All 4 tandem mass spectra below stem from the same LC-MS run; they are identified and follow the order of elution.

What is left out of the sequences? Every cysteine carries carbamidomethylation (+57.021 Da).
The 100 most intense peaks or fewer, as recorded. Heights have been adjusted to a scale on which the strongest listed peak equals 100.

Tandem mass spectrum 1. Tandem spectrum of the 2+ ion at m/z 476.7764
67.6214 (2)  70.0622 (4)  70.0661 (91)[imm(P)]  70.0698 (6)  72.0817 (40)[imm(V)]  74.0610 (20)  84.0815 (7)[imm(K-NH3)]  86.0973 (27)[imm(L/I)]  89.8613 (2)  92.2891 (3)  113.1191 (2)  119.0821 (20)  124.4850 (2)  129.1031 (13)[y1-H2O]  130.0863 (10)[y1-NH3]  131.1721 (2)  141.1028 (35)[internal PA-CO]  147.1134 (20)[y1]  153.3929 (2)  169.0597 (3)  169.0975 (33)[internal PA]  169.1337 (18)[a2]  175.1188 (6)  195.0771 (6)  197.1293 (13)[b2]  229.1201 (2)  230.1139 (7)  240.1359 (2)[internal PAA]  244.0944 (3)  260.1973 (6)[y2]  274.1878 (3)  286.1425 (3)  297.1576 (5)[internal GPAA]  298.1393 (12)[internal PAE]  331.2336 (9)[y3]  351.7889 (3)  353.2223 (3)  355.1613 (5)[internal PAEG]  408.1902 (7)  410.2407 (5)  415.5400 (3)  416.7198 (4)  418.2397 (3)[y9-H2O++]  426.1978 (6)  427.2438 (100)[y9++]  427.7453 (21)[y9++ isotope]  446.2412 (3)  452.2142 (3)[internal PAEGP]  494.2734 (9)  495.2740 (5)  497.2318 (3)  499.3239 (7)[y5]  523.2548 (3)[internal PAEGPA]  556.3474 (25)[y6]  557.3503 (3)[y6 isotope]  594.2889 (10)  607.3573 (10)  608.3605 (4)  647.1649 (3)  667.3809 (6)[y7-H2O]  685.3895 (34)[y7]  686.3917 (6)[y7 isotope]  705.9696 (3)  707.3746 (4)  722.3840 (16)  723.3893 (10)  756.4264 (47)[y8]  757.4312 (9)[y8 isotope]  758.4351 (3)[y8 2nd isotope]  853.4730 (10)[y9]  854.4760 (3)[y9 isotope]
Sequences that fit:
* VPAEGPAALK (confidence 0.99)
Modifications: none
Calculated mass: 951.5389 Da
Matched intensity: 75%
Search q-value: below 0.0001

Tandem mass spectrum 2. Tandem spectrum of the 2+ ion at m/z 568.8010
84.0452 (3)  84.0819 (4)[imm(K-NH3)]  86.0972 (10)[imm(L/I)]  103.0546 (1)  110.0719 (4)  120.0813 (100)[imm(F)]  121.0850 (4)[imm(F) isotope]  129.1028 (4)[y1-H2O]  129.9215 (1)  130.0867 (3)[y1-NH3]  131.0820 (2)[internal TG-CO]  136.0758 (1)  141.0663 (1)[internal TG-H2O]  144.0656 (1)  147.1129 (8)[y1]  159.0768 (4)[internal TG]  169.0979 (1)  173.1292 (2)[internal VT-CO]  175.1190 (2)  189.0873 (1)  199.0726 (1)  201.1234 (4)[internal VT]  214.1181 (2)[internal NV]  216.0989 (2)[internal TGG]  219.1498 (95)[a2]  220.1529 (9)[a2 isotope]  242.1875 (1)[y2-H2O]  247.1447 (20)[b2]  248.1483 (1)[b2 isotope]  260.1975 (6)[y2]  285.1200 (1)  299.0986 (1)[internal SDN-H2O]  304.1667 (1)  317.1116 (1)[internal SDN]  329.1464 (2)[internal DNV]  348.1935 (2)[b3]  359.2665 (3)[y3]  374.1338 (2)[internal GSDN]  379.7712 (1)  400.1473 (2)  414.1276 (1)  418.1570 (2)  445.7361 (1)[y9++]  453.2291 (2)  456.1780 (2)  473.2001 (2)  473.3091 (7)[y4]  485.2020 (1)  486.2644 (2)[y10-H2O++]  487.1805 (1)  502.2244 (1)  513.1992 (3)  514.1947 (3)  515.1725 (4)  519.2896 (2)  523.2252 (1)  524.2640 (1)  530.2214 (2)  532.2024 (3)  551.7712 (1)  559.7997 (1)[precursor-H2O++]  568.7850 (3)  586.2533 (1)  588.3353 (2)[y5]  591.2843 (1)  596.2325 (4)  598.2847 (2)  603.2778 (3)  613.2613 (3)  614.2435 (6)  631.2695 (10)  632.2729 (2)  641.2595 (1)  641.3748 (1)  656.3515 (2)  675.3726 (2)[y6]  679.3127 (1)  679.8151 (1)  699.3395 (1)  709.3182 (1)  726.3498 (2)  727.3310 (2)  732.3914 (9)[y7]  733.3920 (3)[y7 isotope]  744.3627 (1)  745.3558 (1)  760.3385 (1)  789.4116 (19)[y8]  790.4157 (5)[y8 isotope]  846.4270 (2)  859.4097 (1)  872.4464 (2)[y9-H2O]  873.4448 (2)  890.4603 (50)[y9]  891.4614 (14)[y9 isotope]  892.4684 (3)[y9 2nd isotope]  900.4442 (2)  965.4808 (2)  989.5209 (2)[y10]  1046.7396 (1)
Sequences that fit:
* FVTGGSDNVLK (confidence 0.99)
Modifications: none
Calculated mass: 1135.5873 Da
Matched intensity: 78%
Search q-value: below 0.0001

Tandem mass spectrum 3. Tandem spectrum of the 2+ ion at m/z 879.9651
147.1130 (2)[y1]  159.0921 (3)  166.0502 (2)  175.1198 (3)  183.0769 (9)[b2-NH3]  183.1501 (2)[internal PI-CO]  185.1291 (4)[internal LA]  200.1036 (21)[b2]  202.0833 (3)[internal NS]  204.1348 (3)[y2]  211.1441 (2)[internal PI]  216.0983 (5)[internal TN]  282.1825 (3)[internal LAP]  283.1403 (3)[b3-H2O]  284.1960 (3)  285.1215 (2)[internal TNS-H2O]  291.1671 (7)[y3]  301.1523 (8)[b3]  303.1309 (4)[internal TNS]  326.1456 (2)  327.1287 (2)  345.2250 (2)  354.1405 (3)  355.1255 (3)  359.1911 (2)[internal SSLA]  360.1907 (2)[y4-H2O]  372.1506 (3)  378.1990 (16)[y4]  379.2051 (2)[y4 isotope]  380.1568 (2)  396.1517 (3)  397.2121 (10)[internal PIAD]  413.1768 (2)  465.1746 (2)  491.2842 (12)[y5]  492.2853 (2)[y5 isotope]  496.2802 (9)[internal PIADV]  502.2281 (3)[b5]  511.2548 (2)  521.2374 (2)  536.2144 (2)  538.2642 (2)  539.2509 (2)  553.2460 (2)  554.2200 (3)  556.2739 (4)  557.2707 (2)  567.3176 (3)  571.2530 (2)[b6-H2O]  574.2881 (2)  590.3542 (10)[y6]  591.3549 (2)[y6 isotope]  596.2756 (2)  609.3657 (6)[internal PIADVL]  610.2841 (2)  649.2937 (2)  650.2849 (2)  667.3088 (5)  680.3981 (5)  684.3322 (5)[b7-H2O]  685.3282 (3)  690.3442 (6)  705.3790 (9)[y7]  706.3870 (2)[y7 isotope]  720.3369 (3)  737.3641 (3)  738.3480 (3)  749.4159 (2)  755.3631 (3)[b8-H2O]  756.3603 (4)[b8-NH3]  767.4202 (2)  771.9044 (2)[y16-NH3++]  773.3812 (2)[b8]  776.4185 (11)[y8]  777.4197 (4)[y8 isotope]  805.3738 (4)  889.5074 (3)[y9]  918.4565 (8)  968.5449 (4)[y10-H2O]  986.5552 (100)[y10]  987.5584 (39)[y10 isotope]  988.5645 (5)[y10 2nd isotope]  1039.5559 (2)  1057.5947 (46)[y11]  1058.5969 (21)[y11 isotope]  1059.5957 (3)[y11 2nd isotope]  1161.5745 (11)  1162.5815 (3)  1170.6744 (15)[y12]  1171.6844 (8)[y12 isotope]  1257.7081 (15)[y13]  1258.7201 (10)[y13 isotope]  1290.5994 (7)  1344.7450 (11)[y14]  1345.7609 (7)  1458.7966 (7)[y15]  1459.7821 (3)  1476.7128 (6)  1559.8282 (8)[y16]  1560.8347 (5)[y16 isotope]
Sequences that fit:
* AQTNSSLAPIADVLSSGK (confidence 0.99)
Modifications: none
Calculated mass: 1757.9159 Da
Matched intensity: 77%
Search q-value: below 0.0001

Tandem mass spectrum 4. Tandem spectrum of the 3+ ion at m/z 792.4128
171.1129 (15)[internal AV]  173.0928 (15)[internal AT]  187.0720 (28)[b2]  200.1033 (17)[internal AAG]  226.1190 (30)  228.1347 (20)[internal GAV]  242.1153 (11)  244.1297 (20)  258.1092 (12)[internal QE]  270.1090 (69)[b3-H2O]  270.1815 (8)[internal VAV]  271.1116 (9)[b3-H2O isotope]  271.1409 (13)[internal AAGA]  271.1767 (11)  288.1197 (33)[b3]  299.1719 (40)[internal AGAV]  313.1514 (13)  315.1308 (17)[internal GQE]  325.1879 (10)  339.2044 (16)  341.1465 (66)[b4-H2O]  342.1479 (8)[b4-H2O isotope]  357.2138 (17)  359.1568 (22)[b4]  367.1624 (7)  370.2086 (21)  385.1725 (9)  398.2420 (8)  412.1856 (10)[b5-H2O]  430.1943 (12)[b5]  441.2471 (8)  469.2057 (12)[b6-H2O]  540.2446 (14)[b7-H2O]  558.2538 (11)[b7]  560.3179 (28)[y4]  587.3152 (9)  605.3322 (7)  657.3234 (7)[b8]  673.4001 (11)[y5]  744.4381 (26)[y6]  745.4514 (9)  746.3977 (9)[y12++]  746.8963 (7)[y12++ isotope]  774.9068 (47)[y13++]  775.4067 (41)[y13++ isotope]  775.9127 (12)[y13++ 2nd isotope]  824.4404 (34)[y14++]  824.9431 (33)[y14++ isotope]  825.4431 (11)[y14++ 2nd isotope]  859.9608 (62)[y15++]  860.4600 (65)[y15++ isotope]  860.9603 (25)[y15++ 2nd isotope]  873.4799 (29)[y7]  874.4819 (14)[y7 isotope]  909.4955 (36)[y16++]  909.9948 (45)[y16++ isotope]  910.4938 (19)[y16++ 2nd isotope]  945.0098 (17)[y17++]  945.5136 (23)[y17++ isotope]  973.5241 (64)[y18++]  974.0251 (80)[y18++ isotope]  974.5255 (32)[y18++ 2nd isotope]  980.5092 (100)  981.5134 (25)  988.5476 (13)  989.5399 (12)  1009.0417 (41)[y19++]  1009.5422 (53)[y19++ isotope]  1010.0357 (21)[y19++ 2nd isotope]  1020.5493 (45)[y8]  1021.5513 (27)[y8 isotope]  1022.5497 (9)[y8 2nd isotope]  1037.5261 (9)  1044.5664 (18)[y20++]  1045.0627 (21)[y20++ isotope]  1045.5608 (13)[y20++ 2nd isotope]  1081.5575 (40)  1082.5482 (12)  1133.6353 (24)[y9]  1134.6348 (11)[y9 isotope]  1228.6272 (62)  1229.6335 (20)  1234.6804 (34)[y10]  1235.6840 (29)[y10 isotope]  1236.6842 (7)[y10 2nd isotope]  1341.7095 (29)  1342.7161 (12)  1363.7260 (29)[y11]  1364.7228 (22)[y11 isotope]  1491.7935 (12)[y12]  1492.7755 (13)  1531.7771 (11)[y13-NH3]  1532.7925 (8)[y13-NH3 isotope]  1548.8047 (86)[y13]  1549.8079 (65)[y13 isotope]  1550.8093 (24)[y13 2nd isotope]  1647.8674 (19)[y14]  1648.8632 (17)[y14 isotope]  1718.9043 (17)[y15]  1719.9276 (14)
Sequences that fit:
* DATAAGAVAVGQETLFEAIRQEK (confidence 0.99)
Modifications: none
Calculated mass: 2374.2129 Da
Matched intensity: 77%
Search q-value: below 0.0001
Probably co-isolated: DKLFTPMYLMVAR/2 at m/z 792.92, with 244.1297 [b2], 357.2138 [b3], 605.3322 [b5], 980.5092 [y8], 1081.5575 [y9], 1228.6272 [y10], 1341.7095 [y11]

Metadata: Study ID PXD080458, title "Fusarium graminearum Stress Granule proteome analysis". The biological source of the sample is Fusarium graminearum. Sample details: extract: stress granule-enriched fraction. Protease: trypsin. Note that the instrument was Q Exactive.